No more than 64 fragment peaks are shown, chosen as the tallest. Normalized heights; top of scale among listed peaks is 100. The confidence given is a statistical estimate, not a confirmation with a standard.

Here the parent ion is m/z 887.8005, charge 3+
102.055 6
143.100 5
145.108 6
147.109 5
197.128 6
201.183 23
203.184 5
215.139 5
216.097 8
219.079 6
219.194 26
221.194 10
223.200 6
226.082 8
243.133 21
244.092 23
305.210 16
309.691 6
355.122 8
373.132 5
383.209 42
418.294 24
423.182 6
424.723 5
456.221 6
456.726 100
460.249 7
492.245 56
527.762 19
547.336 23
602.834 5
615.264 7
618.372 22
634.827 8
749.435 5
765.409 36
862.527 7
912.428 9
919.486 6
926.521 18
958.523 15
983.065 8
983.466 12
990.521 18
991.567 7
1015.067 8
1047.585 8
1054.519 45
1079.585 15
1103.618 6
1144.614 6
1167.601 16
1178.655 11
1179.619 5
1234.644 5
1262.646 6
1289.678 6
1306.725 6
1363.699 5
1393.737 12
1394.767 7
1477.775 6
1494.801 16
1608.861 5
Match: [+304.2054]-LEAM[+15.9949]M[+15.9949]AALTSQK[+304.2054]LEENEI
Match probability: 0.99
Other possibilities: none
Modified residues: an iTRAQ 8-plex tag on the N-terminus, oxidation on M4, oxidation on M5 and an iTRAQ 8-plex tag on K12
Chemical formula: C99[13C]14H193N27[15N]2O39S2
Calculated monoisotopic mass: 2660.3862 Da
Error: -2.5 ppm
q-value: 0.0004
From protein: Uncharacterized protein (PHATRDRAFT_42689, B7FP70)
Position in protein: 1698-1715
Protein's organism: Phaeodactylum tricornutum
Identified fragments:
102.06 imm E
243.13 y2-H2O
305.21 whole tag
355.12 EEN-H2O internal
373.13 EEN internal
418.29 b1
547.34 b2
615.26 y5-H2O
618.37 b3
765.41 b4
919.49 b6-CH4SO
958.52 b12 2+
983.47 b6
990.52 b7-CH4SO
1015.07 b13 2+
1054.52 b7
1079.59 b14 2+
1167.60 b8
1178.66 y7
1289.68 y8-NH3
1306.73 y8
1393.74 y9
1477.78 y10-NH3
1494.80 y10

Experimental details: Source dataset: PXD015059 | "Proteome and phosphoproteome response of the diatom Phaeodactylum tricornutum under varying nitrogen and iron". The sample was sourced from Phaeodactylum tricornutum. The protease here was trypsin. Instrument: LTQ Orbitrap Velos.